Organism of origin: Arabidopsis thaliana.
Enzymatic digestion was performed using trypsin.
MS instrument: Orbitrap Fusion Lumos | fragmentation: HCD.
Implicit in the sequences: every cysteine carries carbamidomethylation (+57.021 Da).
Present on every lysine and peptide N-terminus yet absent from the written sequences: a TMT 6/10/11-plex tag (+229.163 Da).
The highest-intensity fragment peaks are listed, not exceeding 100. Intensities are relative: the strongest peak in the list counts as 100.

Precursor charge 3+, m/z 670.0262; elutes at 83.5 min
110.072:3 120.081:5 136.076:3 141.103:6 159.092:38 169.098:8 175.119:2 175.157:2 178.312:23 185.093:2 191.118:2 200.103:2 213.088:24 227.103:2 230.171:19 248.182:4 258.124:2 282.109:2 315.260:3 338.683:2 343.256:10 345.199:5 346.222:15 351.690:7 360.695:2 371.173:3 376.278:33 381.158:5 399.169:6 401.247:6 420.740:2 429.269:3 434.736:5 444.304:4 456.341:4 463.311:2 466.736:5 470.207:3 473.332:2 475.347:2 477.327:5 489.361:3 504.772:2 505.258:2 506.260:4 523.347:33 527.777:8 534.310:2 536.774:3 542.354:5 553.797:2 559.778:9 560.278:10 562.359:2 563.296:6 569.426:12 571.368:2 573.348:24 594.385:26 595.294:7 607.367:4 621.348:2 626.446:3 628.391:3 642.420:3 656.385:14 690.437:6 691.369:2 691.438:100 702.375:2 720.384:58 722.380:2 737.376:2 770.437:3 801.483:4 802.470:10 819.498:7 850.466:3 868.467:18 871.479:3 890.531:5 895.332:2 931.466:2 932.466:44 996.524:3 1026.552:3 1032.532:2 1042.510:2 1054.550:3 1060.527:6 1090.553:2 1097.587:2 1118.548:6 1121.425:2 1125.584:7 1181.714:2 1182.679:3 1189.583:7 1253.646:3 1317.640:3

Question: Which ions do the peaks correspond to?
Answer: y1 = 376.278, y2 = 523.347, y3 = 594.385, y4 = 691.438, y4 2+ = 346.222, y5 = 819.498, y6 = 890.531, b1 = 343.256, b2 = 444.304, b3 = 573.348, b4 = 720.384, b6 = 932.466, b7 = 1118.548, b8 = 1189.583, b9 = 1317.640, y5-NH3 = 802.470, b4-CH4SO = 656.385, b4-H2O = 702.375, b6-CH4SO = 868.467, b7-CH4SO = 1054.550, b8-CH4SO = 1125.584, b9-CH4SO = 1253.646, a1 = 315.260, a7 = 1090.553, internal-PA-CO = 141.103, internal-PA = 169.098, internal-PD-CO = 185.093, internal-AQ = 200.103, internal-PD = 213.088, internal-WA = 258.124, internal-PDW = 399.169, internal-PDWA = 470.207, imm(F) = 120.081, imm(W) = 159.092, intact tag = 230.171

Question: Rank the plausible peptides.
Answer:
#1 ITEM(ox)PDWAQPAFK	0.99

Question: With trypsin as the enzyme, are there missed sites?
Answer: There are none.

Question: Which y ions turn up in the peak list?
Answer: y1, y2, y3, y4, y5 and y6.